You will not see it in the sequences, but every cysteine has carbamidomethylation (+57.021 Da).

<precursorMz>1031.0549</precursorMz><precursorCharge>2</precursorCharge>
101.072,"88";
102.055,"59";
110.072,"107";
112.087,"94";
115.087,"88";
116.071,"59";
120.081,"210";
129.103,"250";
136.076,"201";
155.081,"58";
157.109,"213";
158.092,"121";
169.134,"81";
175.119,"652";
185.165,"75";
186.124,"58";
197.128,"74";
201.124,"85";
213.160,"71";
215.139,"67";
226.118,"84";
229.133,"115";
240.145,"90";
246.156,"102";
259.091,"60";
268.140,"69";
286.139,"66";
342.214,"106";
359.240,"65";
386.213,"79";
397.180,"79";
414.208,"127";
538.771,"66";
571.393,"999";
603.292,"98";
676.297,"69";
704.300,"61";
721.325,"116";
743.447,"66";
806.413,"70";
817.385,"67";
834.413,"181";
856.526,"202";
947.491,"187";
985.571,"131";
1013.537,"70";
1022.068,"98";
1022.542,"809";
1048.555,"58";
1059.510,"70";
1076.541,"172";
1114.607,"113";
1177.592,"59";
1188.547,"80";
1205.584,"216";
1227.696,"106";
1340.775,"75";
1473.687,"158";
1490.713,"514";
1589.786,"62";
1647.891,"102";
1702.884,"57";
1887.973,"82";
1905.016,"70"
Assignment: RQESGYLIEEIGDVLLAR (prob. 99%)
Monoisotopic mass: 2060.0902 Da; Precursor error: +2.4 ppm; Cleavages seen: 13 of 17; From protein: Rho guanine nucleotide exchange factor 1 (ARHGEF1, Q92888); Protein positions: 482-499
Explained peaks: 101.07 (imm Q), 102.06 (imm E), 112.09 (imm R-NH3), 136.08 (imm Y), 157.11 (y1-H2O), 158.09 (y1-NH3), 175.12 (y1), 185.17 (internal VL-CO), 213.16 (internal VL), 229.13 (y2-NH3), 246.16 (y2), 259.09 (internal EE), 268.14 (b2-NH3), 286.14 (internal IGD), 342.21 (y3-NH3), 359.24 (y3), 386.21 (a3), 397.18 (b3-NH3), 414.21 (b3), 538.77 (b9++), 571.39 (y5), 603.29 (b10++), 704.30 (b6-NH3), 721.33 (b6), 743.45 (y7), 806.41 (a7), 817.39 (b7-NH3), 834.41 (b7), 856.53 (y8), 947.49 (b8), 985.57 (y9), 1022.54 (prec-NH3++), 1059.51 (b9-NH3), 1076.54 (b9), 1114.61 (y10), 1177.59 (a10), 1188.55 (b10-NH3), 1205.58 (b10), 1227.70 (y11), 1340.78 (y12), 1473.69 (b13-NH3), 1490.71 (b13), 1589.79 (b14), 1647.89 (y15), 1702.88 (b15), 1887.97 (y17-NH3), 1905.02 (y17)

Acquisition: Sample organism: Homo sapiens. Experimental condition: material: peripheral blood mononuclear cells; treatment: untreated control; extract: cytoplasmic proteins; method: LC-MS/MS, Q Exactive. Peptides were produced with trypsin as the protease. Peptide fragmentation: HCD.